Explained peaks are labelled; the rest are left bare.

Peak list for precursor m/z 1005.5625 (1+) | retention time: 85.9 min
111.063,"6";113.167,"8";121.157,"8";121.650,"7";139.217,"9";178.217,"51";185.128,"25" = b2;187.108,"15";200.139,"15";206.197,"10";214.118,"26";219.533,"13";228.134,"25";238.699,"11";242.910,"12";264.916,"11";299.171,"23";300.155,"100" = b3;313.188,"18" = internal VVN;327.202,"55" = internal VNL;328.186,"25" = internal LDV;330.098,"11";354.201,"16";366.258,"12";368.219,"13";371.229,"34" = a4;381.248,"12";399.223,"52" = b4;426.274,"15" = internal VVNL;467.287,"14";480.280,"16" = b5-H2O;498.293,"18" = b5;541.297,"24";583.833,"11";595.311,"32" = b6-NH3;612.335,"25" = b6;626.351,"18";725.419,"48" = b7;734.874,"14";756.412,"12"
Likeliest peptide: ALDVVNLVY (almost certain)
Mods: none | Error: +1.0 ppm | Matched intensity: 53% | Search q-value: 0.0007 | Order not shown by the fragments: A1-L2, V8-Y9

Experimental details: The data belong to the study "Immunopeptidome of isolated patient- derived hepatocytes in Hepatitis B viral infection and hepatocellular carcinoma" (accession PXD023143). The specimen is from Homo sapiens. Sample conditions: extract: HLA-I bound peptides (immunoprecipitation). No protease digestion was performed before the peptides were measured. The spectra come from Orbitrap Fusion Lumos, and fragmentation was by HCD.